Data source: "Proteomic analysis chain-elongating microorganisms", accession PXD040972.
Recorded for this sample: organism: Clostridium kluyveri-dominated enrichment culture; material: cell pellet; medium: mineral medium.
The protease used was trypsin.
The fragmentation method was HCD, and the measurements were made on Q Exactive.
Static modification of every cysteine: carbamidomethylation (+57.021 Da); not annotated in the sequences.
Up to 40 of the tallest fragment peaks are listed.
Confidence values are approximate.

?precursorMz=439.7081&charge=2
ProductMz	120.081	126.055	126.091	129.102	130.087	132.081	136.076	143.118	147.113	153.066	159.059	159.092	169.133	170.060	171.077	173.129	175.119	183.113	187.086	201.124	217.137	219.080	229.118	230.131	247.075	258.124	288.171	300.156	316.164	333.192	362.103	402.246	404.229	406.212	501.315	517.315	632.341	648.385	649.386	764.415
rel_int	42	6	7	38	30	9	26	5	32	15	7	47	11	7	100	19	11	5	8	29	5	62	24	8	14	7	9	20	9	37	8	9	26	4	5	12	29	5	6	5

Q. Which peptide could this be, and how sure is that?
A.
#1 DMDIAWK (98%)

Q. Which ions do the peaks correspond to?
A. 219.08 = a2, 159.09 = imm W, 129.10 = y1-H2O, 333.19 = y2, 147.11 = y1, 130.09 = y1-NH3, 632.34 = y5, 201.12 = int. DI-CO, 404.23 = y3, 229.12 = int. DI, 300.16 = int. DIA, 247.08 = b2, 517.32 = y4, 316.16 = y2-NH3, 362.10 = b3, 230.13 = int. AW-CO, 258.12 = int. AW

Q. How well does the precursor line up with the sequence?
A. The calculated m/z equals 439.7075; accordingly, the error equals +1.4 ppm.

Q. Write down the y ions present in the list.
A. y1, y2, y3, y4 and y5.

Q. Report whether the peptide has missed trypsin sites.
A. None present.